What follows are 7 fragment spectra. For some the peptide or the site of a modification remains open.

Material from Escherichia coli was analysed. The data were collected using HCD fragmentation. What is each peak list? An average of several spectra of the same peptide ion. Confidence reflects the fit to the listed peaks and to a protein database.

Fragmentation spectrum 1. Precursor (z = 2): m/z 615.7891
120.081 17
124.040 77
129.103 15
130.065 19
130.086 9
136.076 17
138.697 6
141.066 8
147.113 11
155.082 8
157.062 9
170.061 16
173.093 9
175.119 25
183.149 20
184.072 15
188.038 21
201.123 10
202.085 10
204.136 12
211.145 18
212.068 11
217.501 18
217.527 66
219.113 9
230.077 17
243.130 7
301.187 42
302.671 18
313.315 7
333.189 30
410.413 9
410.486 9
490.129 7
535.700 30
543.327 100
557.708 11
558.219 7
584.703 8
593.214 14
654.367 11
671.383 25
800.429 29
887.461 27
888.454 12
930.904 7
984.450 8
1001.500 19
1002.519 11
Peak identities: 175.119 = y1, 333.189 = y3, 543.327 = y5, 671.383 = y6, 800.429 = y7, 887.461 = y8, 1001.500 = y9, 230.077 = b2, 212.068 = b2-H2O, 202.085 = a2, 888.454 = y8 M+1, 1002.519 = y9 M+1
Sequences that fit:
1) NN(deam)NSEQPIGTR 55%
2) N(deam)NNSEQPIGTR 40%

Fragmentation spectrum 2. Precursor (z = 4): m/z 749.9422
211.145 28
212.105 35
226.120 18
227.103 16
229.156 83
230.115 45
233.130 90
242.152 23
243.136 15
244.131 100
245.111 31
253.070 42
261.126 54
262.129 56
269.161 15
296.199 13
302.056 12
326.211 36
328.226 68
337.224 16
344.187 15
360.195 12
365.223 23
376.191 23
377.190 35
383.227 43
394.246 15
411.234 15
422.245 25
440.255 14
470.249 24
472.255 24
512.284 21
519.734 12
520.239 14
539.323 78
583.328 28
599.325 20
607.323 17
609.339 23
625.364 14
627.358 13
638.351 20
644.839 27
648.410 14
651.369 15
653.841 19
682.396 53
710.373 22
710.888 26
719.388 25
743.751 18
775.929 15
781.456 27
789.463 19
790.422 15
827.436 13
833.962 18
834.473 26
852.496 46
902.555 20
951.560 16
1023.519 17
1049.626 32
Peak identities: 269.161 = y2, 411.234 = y4, 512.284 = y5, 625.364 = y6, 682.396 = y7, 781.456 = y8, 852.496 = y9, 951.560 = y10, 1023.519 = b9, 719.388 = b13^2, 775.929 = b14^2, 834.473 = y9-H2O, 653.841 = b12-H2O^2, 710.373 = b13-H2O^2
Sequences that fit:
1) MSTDLKFSLVTTIIVLGLIVAVGLTAALH 90%

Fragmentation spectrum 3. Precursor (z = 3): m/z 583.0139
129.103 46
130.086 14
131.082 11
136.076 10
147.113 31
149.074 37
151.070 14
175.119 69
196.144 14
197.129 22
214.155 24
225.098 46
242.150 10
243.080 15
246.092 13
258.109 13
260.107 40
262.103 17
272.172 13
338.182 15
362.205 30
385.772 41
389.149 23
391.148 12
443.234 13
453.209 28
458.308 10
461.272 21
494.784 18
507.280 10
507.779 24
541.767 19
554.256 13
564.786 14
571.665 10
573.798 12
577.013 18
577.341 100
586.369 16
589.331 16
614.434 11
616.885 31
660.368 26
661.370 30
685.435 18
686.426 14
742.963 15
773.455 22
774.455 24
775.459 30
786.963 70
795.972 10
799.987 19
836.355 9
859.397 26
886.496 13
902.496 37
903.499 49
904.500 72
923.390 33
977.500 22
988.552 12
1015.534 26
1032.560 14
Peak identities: 175.119 = y1, 614.434 = y5, 385.772 = y6^2, 616.885 = y10^2, 246.092 = b2, 977.500 = b8, 786.963 = b13^2, 686.426 = y11-NH3^2, 742.963 = y12-NH3^2, 799.987 = y13-NH3^2, 577.013 = precursor-H2O^3, 577.341 = precursor-NH3^3
Sequences that fit:
1) MNIRPLHDRVIVKR 90%

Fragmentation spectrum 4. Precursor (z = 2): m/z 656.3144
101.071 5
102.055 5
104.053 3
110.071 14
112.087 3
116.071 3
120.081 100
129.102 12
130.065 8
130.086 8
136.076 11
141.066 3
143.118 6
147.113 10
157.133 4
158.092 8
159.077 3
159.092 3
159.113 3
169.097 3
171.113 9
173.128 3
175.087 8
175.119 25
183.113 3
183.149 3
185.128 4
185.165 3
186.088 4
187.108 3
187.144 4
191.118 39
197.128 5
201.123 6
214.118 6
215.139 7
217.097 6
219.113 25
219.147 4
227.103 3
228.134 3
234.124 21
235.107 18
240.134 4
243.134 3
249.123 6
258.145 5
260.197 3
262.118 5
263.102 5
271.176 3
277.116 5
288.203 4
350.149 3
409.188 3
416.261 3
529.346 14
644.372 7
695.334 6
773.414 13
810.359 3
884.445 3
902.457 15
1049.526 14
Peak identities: 175.119 = y1, 288.203 = y2, 416.261 = y3, 529.346 = y4, 644.372 = y5, 773.414 = y6, 902.457 = y7, 1049.526 = y8, 263.102 = b2, 158.092 = y1-NH3, 271.176 = y2-NH3, 884.445 = y7-H2O, 235.107 = a2, 249.123 = internal FE-CO, 277.116 = internal FE, 101.071 = imm. Q, 102.055 = imm. E, 112.087 = imm. R-NH3, 120.081 = imm. F
Sequences that fit:
1) N(deam)FFEEDLQIR 99%

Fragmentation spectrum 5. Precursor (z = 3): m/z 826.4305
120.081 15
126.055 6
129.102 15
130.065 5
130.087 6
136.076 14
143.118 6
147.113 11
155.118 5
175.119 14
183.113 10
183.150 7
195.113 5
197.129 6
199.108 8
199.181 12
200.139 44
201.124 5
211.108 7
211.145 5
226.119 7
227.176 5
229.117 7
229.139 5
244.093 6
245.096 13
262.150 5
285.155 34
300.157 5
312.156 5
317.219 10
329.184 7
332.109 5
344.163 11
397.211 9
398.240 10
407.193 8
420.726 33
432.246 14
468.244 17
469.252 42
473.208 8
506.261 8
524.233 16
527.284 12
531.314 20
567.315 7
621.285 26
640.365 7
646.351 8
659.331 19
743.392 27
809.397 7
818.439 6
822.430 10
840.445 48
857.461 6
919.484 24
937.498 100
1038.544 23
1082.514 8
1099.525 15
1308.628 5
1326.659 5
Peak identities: 147.113 = y1, 317.219 = y3, 432.246 = y4, 531.314 = y5, 743.392 = y7, 840.445 = y8, 420.726 = y8^2, 937.498 = y9, 469.252 = y9^2, 1038.544 = y10, 285.155 = b3, 398.240 = b4, 527.284 = b5, 640.365 = b6, 1099.525 = b10, 1326.659 = b12, 129.102 = y1-H2O, 130.087 = y1-NH3, 567.315 = y11-H2O^2, 211.108 = b2-NH3, 200.139 = a2, 195.113 = internal PP, 199.108 = internal TP, 244.093 = internal DQ, 300.157 = internal GIE, 312.156 = internal PN(deam)V, 329.184 = internal NIT, 332.109 = internal TDD, 407.193 = internal PPPN(deam), 506.261 = internal PPPN(deam)V, 524.233 = internal PPN(deam)VN(deam), 621.285 = internal PPPN(deam)VN(deam)
Sequences that fit:
1) NLGIELTDDQLNITPPPN(deam)VN(deam)GLK 99%

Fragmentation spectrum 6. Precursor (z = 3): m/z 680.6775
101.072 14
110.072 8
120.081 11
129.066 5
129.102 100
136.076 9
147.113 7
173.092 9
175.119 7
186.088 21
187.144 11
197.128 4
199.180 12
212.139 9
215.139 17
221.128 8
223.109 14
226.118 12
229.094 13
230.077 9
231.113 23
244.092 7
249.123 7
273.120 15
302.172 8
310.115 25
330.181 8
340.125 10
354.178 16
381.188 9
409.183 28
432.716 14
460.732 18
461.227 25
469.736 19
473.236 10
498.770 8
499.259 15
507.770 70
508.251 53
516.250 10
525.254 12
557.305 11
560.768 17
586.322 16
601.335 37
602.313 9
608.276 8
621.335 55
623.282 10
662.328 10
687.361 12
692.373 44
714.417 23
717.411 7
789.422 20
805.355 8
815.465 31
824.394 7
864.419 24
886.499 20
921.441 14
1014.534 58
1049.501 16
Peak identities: 310.115 = b3, 409.183 = b4, 508.251 = b5, 621.335 = b6, 692.373 = b7, 864.419 = b9, 432.716 = b9^2, 921.441 = b10, 461.227 = b10^2, 1049.501 = b11, 525.254 = b11^2, 560.768 = b12^2, 516.250 = b11-H2O^2, 381.188 = a4, 230.077 = internal GDG, 244.092 = internal AGD, 273.120 = internal GNT, 101.072 = imm. Q, 110.072 = imm. H
Sequences that fit:
1) N(deam)GHVVIAGDGQATLGNTVMKG 90%

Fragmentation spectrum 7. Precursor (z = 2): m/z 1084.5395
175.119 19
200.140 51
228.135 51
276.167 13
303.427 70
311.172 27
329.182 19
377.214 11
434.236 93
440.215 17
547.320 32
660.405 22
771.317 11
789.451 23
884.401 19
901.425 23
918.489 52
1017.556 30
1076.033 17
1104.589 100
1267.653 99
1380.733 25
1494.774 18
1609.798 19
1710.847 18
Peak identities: 175.119 = y1, 276.167 = y2, 377.214 = y3, 434.236 = y4, 547.320 = y5, 660.405 = y6, 789.451 = y7, 918.489 = y8, 1017.556 = y9, 1104.589 = y10, 1267.653 = y11, 1380.733 = y12, 1494.774 = y13, 1609.798 = y14, 1710.847 = y15, 228.135 = b2, 329.182 = b3, 901.425 = b8, 311.172 = b3-H2O, 440.215 = b4-H2O, 771.317 = b7-NH3, 884.401 = b8-NH3, 200.140 = a2, 1076.033 = precursor-NH3^2
Sequences that fit:
1) NLTETDNLYSVEELIGTTR 99%